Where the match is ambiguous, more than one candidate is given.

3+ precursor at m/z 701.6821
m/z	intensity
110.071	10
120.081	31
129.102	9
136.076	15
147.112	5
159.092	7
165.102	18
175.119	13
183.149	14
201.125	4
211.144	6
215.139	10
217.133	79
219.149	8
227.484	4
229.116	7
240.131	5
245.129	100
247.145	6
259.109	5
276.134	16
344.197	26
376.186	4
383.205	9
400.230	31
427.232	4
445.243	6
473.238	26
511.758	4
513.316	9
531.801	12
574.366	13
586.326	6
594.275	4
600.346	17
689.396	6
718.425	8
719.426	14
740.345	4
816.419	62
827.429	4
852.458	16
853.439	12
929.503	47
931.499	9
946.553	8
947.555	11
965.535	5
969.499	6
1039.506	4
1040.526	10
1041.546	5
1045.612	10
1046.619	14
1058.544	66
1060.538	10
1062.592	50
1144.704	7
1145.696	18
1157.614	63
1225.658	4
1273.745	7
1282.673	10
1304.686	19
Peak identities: {"175.119": "y1 +R", "574.366": "y5", "689.396": "y6 +N(+0.98)", "852.458": "y7 +Y", "965.535": "y8 +I", "1062.592": "y9 +P", "531.801": "y9^2", "1225.658": "y10 +Y", "1282.673": "y11 +G", "276.134": "b2 +FQ", "259.109": "b2-17", "120.081": "F immonium", "136.076": "Y immonium", "159.092": "W immonium"}
Rank 1: FQAGSGSWGYPIYN(+0.98)GTLKR
Probability correct: 0.99
Mods: deamidation on N14; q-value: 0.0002; Protein: Plakophilin-1 (PKP1, Q28161); Position in protein: 93-111; Protein's organism: Bos taurus; Measured neutral mass: 2102.024 Da

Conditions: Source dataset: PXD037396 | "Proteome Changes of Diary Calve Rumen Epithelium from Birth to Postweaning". Taxon: Bos taurus. Conditions of this sample: strain: Holstein; material: rumen epithelium. The proteins had been digested by trypsin. The instrument in this experiment was Q Exactive HF; ions were fragmented by HCD.